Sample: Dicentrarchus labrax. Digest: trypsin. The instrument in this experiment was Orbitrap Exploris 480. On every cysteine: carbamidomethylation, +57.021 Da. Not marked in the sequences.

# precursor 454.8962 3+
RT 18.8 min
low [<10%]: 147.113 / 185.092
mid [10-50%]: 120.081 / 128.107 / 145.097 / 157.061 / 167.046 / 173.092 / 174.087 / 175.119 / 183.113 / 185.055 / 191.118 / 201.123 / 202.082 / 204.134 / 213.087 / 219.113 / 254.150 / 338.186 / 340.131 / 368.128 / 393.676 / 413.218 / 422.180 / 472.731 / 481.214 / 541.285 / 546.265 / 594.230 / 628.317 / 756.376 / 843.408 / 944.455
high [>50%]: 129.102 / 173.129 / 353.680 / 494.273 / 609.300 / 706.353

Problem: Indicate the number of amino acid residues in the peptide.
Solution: Number of residues: 13.

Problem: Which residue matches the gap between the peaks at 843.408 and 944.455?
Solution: The residue mass of threonine (T) is 101.048, which matches the gap of 101.047.

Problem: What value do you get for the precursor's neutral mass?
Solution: Evaluating 3 × (m/z − 1.00728) gives 1361.667 Da.

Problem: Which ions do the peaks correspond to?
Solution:
175.119 y1+
541.285 y5+
628.317 y6+
756.376 y7+
843.408 y8+
944.455 y9+
472.731 y9++
546.265 y10++
201.123 b2+
183.113 b2-H2O+
254.150 b3-H2O+
173.129 a2+
120.081 immonium F

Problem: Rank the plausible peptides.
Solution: VTAFTSQSGAHTR
ID confidence: 99%

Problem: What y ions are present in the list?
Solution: y1, y5, y6, y7, y8, y9 and y10.

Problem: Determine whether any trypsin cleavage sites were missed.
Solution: There are none.

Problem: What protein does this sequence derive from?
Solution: Cartilage acidic protein 1b (crtac1b, A0A1L2M119), residues 451 to 463 (not unique: other genes encoding it, 1).

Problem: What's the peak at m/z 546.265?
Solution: Assignment for m/z 546.265: y10++, i.e. the last 10 residues (FTSQSGAHTR), charge 2+.